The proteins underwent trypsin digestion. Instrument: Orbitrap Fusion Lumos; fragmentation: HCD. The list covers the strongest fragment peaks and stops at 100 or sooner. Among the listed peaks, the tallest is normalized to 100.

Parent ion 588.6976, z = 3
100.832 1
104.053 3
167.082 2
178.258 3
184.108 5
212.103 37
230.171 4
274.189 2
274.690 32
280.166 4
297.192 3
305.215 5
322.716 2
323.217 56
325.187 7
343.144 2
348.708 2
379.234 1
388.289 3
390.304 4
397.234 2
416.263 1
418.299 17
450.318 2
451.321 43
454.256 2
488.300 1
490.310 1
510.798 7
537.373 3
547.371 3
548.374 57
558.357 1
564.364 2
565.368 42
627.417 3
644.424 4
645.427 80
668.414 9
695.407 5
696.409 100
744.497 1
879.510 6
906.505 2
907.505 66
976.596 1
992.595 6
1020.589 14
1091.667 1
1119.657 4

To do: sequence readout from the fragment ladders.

Given a precursor m/z of 588.6976 and a charge of 3+, the neutral mass equals 1763.071 Da.

Reading from the C-terminal end, the y series starts at water plus a proton (19.018):
y1 451.321: +432.303 = K(+304.21)
y2 548.374: +97.053 = P
y3 645.427: +97.053 = P
y4 744.497: +99.070 = V
The whole peptide (MH+) lies 1019.58 above the last y ion, matching a gap of unknown composition

b ladder (N-terminus first), start = proton (1.007):
b1 418.299: +417.292 = L/I with the terminal +304.21
b2 565.368: +147.069 = F
b3 696.409: +131.041 = M
b5 907.505: +211.096 = a gap consistent with N + P
b6 1020.589: +113.084 = L/I
b7 1119.657: +99.068 = V
What is left from the last b ion to MH+ less water: 626.41 = a gap of unknown composition

The steps fix [TMTpro]-LFM[211.096 Da]LVPPK[TMTpro], where a mass stands for residues that they leave open. Read L as L or I.

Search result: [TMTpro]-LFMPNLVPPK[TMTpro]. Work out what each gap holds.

211.096 Da is PN, whose residues add up to 211.096.
Its calculated mass is 1763.066 Da, and the precursor gives 1763.071.

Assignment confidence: 99%
Peak identities: immonium M at 104.05; internal-PN-28 at 184.11; internal-PN at 212.10; y2^2 at 274.69; intact tag at 305.22; y3^2 at 323.22; internal-PNL at 325.19; internal-MPN at 343.14; a1 at 390.30; b1 at 418.30; y1 at 451.32; a2 at 537.37; y2 at 548.37; b2 at 565.37; y3-18 at 627.42; y3 at 645.43; a3 at 668.41; b3 at 696.41; y4 at 744.50; a5 at 879.51; b5 at 907.51; a6 at 992.60; b6 at 1020.59; a7 at 1091.67; b7 at 1119.66